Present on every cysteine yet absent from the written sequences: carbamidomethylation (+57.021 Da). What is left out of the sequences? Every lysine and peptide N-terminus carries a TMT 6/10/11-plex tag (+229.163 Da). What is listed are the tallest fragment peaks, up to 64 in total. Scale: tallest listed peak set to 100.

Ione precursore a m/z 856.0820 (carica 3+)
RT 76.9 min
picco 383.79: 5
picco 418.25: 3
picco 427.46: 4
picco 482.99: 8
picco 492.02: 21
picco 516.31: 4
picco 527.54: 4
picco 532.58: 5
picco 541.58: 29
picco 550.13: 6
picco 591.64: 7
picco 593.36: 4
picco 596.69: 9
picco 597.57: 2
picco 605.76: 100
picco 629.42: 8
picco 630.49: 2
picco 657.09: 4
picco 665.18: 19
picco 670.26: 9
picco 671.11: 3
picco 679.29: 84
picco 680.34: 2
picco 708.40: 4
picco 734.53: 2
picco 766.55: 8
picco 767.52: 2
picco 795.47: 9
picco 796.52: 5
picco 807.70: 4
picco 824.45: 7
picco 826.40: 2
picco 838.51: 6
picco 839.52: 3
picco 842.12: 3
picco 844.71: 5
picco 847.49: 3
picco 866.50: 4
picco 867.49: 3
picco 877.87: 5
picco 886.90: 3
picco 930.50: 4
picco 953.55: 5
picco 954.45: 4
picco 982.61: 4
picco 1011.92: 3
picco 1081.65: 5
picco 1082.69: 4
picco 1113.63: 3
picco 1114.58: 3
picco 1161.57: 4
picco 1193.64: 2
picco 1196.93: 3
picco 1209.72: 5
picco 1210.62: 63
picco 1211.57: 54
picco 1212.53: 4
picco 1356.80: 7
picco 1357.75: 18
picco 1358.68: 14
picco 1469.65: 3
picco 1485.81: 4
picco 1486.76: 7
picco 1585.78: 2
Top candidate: NATLHSEVQFPCSASSNNFAR
P(correct): 0.99
Mods: only the fixed ones
Calculated mass: 2565.2233 Da
Precursor mass error: +0.3 ppm
Protein: DET1 homolog (DET1, Q7L5Y6)
Location: 399-419
Species: Homo sapiens
Neutral mass: 2565.224 Da
Explained peaks: 383.79 (b5^2+), 427.46 (b6^2+), 492.02 (b7^2+), 516.31 (b3), 541.58 (b8^2+), 596.69 (b9-18^2+ or y11-18^2+), 605.76 (y11^2+), 629.42 (b4), 630.49 (b4 M+1), 679.29 (y12^2+ or b10^2+), 708.40 (y6), 766.55 (b5), 767.52 (b5 M+1), 795.47 (y7), 796.52 (y7 M+1), 807.70 (b12^2+), 866.50 (y8), 867.49 (y8 M+1), 953.55 (y9), 982.61 (b7), 1081.65 (b8), 1113.63 (y10), 1209.72 (b9), 1210.62 (y11), 1211.57 (y11 M+1), 1356.80 (b10), 1357.75 (y12), 1358.68 (y12 M+1), 1485.81 (y13)

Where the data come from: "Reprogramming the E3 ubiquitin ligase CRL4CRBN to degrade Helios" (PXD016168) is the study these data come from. The biological material was derived from Homo sapiens. Recorded for this sample: run type: fraction series; strain: Jurkat; material: cells; health: T-cell acute lymphoblastic leukemia cell line; time: 4 hours; tmt channels: vehicle (DMSO) x3, ALV1 1 µM, ALV2 1 µM; fraction: 12. Proteins were digested with trypsin. Instrument: Orbitrap Fusion Lumos, CID. Expect fragment mass errors of up to 0.5 m/z.